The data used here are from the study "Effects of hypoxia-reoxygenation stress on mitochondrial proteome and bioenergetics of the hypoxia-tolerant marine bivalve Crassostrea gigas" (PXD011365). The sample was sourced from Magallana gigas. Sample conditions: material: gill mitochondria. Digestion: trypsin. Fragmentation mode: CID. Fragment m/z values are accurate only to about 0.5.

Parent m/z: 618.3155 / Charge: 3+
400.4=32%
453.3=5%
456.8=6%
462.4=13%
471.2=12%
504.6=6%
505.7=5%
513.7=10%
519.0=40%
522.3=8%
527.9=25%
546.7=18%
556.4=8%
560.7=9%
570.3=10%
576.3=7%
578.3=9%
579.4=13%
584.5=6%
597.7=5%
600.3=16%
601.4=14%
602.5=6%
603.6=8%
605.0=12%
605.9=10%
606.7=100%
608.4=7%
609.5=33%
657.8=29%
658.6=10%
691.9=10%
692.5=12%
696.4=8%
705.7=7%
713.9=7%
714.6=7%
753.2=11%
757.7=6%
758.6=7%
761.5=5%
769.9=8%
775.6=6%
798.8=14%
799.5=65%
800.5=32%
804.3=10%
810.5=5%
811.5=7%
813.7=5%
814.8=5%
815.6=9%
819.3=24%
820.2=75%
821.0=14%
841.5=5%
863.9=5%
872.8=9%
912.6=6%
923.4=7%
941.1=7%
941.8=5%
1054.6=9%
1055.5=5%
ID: LDLEPQGSTLPYFASSK (high, 90%)
Modifications: none; Elemental formula: C84H129N19O28; Theoretical neutral mass: 1851.9254 Da; Intensity explained: 38%; Bonds covered: 8 of 16; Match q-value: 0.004
Assigned peaks: 799.5 [y(7)], 400.4 [y(7)²⁺], 912.6 [y(8) +L], 456.8 [y(8)²⁺], 579.4 [y(11)²⁺ +GST], 691.9 [y(13)²⁺ +PQ], 696.4 [b(6)], 753.2 [b(7) +G], 1054.6 [b(10) +STL], 527.9 [b(10)²⁺], 576.3 [b(11)²⁺ +P], 657.8 [b(12)²⁺ +Y], 810.5 [b(15)²⁺ +FAS], 522.3 [y(5)-NH3], 453.3 [b(4)-H2O], 462.4 [b(9)-H2O²⁺], 519.0 [b(10)-H2O²⁺], 471.2 [b(4) or b(9)²⁺], 800.5 [y(7) M+1], 1055.5 [b(10) M+1]